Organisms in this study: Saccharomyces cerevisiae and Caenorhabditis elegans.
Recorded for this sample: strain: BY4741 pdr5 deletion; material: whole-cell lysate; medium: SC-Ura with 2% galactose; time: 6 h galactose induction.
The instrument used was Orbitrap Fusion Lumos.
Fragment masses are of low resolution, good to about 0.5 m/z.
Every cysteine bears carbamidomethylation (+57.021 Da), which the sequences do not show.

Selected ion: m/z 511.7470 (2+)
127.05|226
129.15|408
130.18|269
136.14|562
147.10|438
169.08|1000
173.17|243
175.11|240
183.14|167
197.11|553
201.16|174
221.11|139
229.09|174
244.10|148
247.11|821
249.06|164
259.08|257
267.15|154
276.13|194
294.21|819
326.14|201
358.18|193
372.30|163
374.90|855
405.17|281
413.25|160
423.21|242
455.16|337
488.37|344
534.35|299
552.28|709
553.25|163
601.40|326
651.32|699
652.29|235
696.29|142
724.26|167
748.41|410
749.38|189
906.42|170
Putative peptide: [-17.0265]-QYPVEEFK (99%)
Mods: cyclisation to pyroglutamate on the N-terminus; Molecular formula: C49H67N9O15; Calculated mass: 1021.4757 Da; Measured neutral mass: 1021.479 Da; Order not shown by the fragments: Q1-Y2
Interpreted peaks: 147.10 = y1, 294.21 = y2, 423.21 = y3, 552.28 = y4, 651.32 = y5, 326.14 = y5++, 748.41 = y6, 374.90 = y6++, 372.30 = b3, 129.15 = y1-H2O, 276.13 = y2-H2O, 405.17 = y3-H2O, 534.35 = y4-H2O, 247.11 = a2, 136.14 = immonium Y, 553.25 = y4 isotope, 652.29 = y5 isotope, 749.38 = y6 isotope